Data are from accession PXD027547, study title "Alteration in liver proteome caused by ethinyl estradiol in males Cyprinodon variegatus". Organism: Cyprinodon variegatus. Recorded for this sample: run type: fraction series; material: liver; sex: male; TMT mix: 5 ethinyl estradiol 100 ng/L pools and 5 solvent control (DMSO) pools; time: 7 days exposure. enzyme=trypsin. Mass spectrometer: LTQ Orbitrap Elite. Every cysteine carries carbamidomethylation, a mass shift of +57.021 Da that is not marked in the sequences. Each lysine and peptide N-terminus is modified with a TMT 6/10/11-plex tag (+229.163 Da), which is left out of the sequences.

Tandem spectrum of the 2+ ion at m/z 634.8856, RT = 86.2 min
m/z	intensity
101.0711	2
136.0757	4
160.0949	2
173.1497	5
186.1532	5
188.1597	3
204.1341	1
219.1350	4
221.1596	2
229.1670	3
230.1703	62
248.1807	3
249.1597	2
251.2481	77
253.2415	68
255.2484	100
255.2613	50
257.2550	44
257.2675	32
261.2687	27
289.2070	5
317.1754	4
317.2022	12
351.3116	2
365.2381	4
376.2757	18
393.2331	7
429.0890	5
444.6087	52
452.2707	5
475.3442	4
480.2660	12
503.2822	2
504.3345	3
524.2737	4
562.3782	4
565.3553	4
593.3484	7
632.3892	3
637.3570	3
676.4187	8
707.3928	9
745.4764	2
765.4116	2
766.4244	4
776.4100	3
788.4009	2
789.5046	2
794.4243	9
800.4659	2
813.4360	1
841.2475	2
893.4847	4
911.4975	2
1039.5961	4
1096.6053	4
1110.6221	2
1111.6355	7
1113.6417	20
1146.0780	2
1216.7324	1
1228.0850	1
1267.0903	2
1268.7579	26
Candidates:
  SYLNSVK (fairly high)
Molecular formula: C52[13C]8H99N11[15N]2O16; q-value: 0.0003; From protein: Lipase maturation factor (A0A3Q2D1I3); Organism: Cyprinodon variegatus; Neutral mass: 1267.757 Da; Residues whose order the peaks leave open: none
Fragment matches:
101.0711	2	?
136.0757	4	imm Y
160.0949	2	?
173.1497	5	?
186.1532	5	?
188.1597	3	?
204.1341	1	?
219.1350	4	?
221.1596	2	?
229.1670	3	?
230.1703	62	tag ion
248.1807	3	?
249.1597	2	?
251.2481	77	?
253.2415	68	?
255.2484	100	?
255.2613	50	?
257.2550	44	?
257.2675	32	?
261.2687	27	?
289.2070	5	a1
317.1754	4	?
317.2022	12	b1
351.3116	2	?
365.2381	4	?
376.2757	18	y1
393.2331	7	?
429.0890	5	?
444.6087	52	?
452.2707	5	a2
475.3442	4	y2
480.2660	12	b2
503.2822	2	?
504.3345	3	?
524.2737	4	?
562.3782	4	y3
565.3553	4	a3
593.3484	7	b3
632.3892	3	?
637.3570	3	?
676.4187	8	y4
707.3928	9	b4
745.4764	2	?
765.4116	2	?
766.4244	4	a5
776.4100	3	b5-H2O
788.4009	2	?
789.5046	2	y5
794.4243	9	b5
800.4659	2	?
813.4360	1	?
841.2475	2	?
893.4847	4	b6
911.4975	2	?
1039.5961	4	?
1096.6053	4	?
1110.6221	2	?
1111.6355	7	?
1113.6417	20	?
1146.0780	2	?
1216.7324	1	?
1228.0850	1	?
1267.0903	2	?
1268.7579	26	parent